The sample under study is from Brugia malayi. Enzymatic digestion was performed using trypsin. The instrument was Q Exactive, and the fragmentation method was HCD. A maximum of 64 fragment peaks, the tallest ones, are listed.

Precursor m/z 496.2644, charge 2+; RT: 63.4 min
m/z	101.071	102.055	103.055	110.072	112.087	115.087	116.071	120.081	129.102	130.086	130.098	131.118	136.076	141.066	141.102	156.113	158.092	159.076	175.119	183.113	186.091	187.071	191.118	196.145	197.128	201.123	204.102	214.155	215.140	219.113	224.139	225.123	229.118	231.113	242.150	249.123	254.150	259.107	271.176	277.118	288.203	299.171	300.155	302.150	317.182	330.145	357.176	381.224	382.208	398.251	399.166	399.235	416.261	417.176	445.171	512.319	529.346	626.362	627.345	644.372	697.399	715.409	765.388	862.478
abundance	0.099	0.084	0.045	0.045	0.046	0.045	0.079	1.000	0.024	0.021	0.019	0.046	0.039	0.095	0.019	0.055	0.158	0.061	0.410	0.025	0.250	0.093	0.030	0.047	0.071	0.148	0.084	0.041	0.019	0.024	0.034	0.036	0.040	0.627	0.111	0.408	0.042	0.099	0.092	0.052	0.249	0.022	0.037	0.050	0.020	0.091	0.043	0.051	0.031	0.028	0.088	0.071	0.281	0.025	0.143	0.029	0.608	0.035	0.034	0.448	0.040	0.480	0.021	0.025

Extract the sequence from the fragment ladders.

Precursor (2+) at m/z 496.2644: neutral mass 990.514 Da.

y series, C-terminal end first, starting from the mass of water plus a proton (19.018):
y1 175.119: +156.101 = R
y2 288.203: +113.084 = L/I
y3 416.261: +128.058 = Q
y4 529.346: +113.085 = L/I
y5 644.372: +115.026 = D
y6 715.409: +71.037 = A
y7 862.478: +147.069 = F
MH+ - last y ion: 129.04 = E

The matched peptide is EFADLQLR, calculated mass 990.513 Da. Note that the steps do not separate L from I.

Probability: 0.99
Peak annotations: [(101.071, "immonium Q"), (102.055, "a1"), (112.087, "immonium R-NH3"), (120.081, "immonium F"), (158.092, "y1-NH3"), (159.076, "internal AD-CO"), (175.119, "y1"), (187.071, "internal AD"), (191.118, "internal FA-CO"), (201.123, "internal DL-CO"), (214.155, "internal LQ-CO"), (219.113, "internal FA"), (229.118, "internal DL"), (242.150, "internal LQ"), (249.123, "a2"), (259.107, "b2-H2O"), (271.176, "y2-NH3"), (277.118, "b2"), (288.203, "y2"), (300.155, "internal ADL"), (330.145, "b3-H2O"), (357.176, "internal DLQ"), (398.251, "y3-H2O"), (399.235, "y3-NH3"), (416.261, "y3"), (445.171, "b4-H2O"), (512.319, "y4-NH3"), (529.346, "y4"), (626.362, "y5-H2O"), (627.345, "y5-NH3"), (644.372, "y5"), (697.399, "y6-H2O"), (715.409, "y6"), (862.478, "y7")]